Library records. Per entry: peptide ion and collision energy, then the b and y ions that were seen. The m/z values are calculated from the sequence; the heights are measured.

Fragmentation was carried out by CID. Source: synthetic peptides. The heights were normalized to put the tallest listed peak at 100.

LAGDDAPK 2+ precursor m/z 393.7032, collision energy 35
147.1128|7.34 (y1);
185.1284|33.06 (b2);
242.1499|8.37 (b3);
244.1656|6.01 (y2);
273.1319|1.89 (y5^2);
301.6426|4.67 (y6^2);
315.2027|21.97 (y3);
357.1768|11.15 (b4);
430.2296|5.51 (y4);
472.2038|9.38 (b5);
543.2409|4.78 (b6);
545.2566|13.13 (y5);
602.2780|100.00 (y6);
640.2937|4.65 (b7);
673.3151|19.21 (y7)

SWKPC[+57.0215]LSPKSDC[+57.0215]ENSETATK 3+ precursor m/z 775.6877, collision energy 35
248.1605|0.29 (y2);
250.1368|0.09 (b4^2);
274.1186|2.32 (b2);
275.1476|0.29 (y5^2);
319.1976|0.46 (y3);
330.1521|0.26 (b5^2);
402.2136|1.06 (b3);
420.2453|1.71 (y4);
430.2102|0.41 (b7^2);
440.2064|0.63 (y8^2);
499.2664|1.99 (b4);
520.2217|0.69 (y9^2);
549.2878|0.57 (y5);
586.3000|1.69 (b10^2);
621.2512|1.61 (y11^2);
636.3199|1.59 (y6);
643.8135|2.03 (b11^2);
659.2970|0.79 (b5);
723.8289|0.89 (b12^2);
733.8250|3.36 (y13^2);
750.3629|2.36 (y7);
777.3411|0.17 (y14^2);
788.3502|0.43 (b13^2);
833.8831|1.67 (y15^2);
845.3716|0.46 (b14^2);
859.4131|1.89 (b7);
879.4054|1.14 (y8);
913.8984|2.36 (y16^2);
953.4089|9.97 (b16^2);
956.4658|0.49 (b8);
962.4247|100.00 (y17^2);
1003.9327|0.55 (b17^2);
1026.4723|7.81 (y18^2);
1039.4360|4.67 (y9);
1039.4513|4.67 (b18^2);
1084.5608|0.74 (b9);
1089.9752|0.82 (b19^2);
1119.5120|0.21 (y19^2);
1154.4630|0.93 (y10);
1171.5929|0.12 (b10);
1241.4950|2.02 (y11);
1286.6198|0.16 (b11);
1369.5900|0.17 (y12);
1466.6428|1.86 (y13);
1553.6748|0.37 (y14);
1575.6930|0.03 (b13);
1666.7589|0.13 (y15)

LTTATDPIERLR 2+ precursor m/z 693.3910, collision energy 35
215.1390|0.61 (b2);
288.2030|3.25 (y2);
316.1867|0.38 (b3);
387.2238|1.28 (b4);
392.2454|100.00 (y6^2);
444.3041|6.46 (y3);
449.7589|1.11 (y7^2);
488.2715|1.06 (b5);
500.2827|1.10 (y8^2);
535.8013|1.92 (y9^2);
573.3467|1.85 (y4);
586.3251|5.99 (y10^2);
603.2985|9.72 (b6);
606.3351|0.51 (b11^2);
636.8489|3.97 (y11^2);
686.4308|0.68 (y5);
700.3512|0.12 (b7);
783.4835|59.62 (y6);
813.4352|0.44 (b8);
898.5105|1.34 (y7);
942.4778|1.54 (b9);
999.5582|1.33 (y8);
1070.5953|0.47 (y9);
1098.5790|1.85 (b10);
1171.6429|0.65 (y10);
1211.6631|5.03 (b11);
1272.6907|0.13 (y11)

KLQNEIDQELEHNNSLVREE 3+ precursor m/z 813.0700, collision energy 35
242.1863|2.79 (b2);
277.1030|0.84 (y2);
307.1689|0.31 (b5^2);
323.1819|0.30 (y5^2);
370.2449|4.86 (b3);
421.2243|0.84 (b7^2);
433.2041|31.49 (y3);
480.7409|0.51 (y8^2);
484.2878|3.03 (b4);
485.2536|5.44 (b8^2);
532.2725|22.53 (y4);
549.2703|29.59 (y9^2);
549.7749|35.33 (b9^2);
606.3170|1.67 (b10^2);
613.3304|10.42 (b5);
613.7916|10.42 (y10^2);
645.3566|15.87 (y5);
670.3337|24.72 (y11^2);
670.8383|24.72 (b11^2);
726.4145|30.03 (b6);
732.3887|34.40 (y6);
734.8550|8.19 (y12^2);
739.3677|38.77 (b12^2);
796.3892|31.52 (b13^2);
798.8843|19.21 (y13^2);
841.4414|50.10 (b7);
846.4316|40.14 (y7);
853.4106|21.25 (b14^2);
856.3977|35.82 (y14^2);
896.9266|6.77 (b15^2);
912.9398|52.59 (y15^2);
953.4687|18.31 (b16^2);
960.4745|80.71 (y8);
969.5000|16.39 (b8);
977.4611|26.42 (y16^2);
1003.0029|34.55 (b17^2);
1034.4825|68.55 (y17^2);
1081.0535|17.33 (b18^2);
1097.5334|45.65 (y9);
1098.5118|79.79 (y18^2);
1098.5426|79.79 (b9);
1155.0538|100.00 (y19^2);
1211.6266|11.13 (b10);
1226.5760|21.17 (y10);
1339.6600|6.62 (y11);
1340.6692|32.50 (b11);
1468.7026|1.97 (y12);
1477.7281|0.62 (b12);
1591.7711|0.09 (b13);
1596.7612|2.89 (y13);
1705.8140|0.02 (b14);
1711.7882|1.67 (y14);
1792.8461|0.02 (b15);
1824.8722|0.36 (y15);
1905.9301|0.03 (b16);
1953.9148|0.12 (y16)

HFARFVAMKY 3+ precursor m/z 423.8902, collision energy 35
143.0709|2.44 (b2^2);
182.0812|29.25 (y1);
256.6305|10.14 (y4^2);
256.6400|10.14 (b4^2);
285.1346|15.76 (b2);
306.1647|0.47 (y5^2);
310.1761|6.99 (y2);
330.1743|11.02 (b5^2);
356.1717|1.13 (b3);
379.6989|6.52 (y6^2);
379.7085|6.52 (b6^2);
415.2270|40.72 (b7^2);
441.2166|1.28 (y3);
480.7473|36.60 (b8^2);
493.2680|16.31 (y8^2);
512.2537|3.97 (y4);
512.2728|3.97 (b4);
544.7947|100.00 (b9^2);
566.8022|30.03 (y9^2);
611.3221|0.72 (y5);
659.3412|18.03 (b5);
758.3906|4.28 (y6);
758.4097|4.28 (b6);
829.4468|8.69 (b7);
960.4872|13.85 (b8);
985.5288|0.04 (y8)